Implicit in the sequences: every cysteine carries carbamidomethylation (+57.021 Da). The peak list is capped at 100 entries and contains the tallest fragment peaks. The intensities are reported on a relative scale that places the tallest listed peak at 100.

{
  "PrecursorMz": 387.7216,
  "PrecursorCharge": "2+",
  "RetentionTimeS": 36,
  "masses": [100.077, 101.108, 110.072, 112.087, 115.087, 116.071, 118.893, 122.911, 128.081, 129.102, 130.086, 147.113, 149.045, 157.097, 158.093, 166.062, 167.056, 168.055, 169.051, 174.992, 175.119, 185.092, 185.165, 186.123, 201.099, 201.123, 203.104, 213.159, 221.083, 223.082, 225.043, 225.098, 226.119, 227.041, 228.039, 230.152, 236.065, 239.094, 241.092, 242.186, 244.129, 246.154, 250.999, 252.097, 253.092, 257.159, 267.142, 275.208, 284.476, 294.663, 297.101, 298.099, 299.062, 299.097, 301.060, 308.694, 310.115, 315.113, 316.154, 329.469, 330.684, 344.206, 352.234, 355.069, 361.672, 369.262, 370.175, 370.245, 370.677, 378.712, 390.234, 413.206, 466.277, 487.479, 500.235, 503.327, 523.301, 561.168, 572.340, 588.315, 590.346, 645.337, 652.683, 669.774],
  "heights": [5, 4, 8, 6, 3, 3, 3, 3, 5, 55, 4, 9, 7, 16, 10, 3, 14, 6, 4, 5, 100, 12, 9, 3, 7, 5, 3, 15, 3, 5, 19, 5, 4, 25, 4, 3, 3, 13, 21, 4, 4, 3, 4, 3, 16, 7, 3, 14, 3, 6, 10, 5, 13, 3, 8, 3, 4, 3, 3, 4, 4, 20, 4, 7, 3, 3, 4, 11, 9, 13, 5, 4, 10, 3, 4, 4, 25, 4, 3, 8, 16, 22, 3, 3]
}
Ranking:
- SPSLDKK (prob. 0.99)
Modified residues: none
Elemental formula: C33H59N9O12
Error: +0.4 ppm
Share of listed intensity explained: 24%
Backbone bonds with an ion: 5 of 6
Protein match: ABC-type xenobiotic transporter (AXG93_2550s1470, A0A176VLG8)
Position in protein: 878-884
Precursor neutral mass: 773.429 Da
Residues whose order the peaks leave open: S3-L4
Annotation: 129.102 y1-H2O, 344.206 y6(2+), 590.346 y5, 157.097 a2, 275.208 y2, 378.712 precursor-H2O(2+), 185.092 b2, 147.113 y1, 390.234 y3, 130.086 y1-NH3, 101.108 imm K, 244.129 a3, 500.235 b5, 572.340 y5-H2O

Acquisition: Sample from Marchantia polymorpha. Conditions of this sample: run type: fraction series; material: thallus with rhizoids; pooled conditions: Tak-1, Tak-2, Mpfer-1, Mpmri-1; extract: strong cation exchange fractionation; fraction: SCX fraction 8. The digest was prepared with trypsin. Acquisition: HCD on Q Exactive Plus.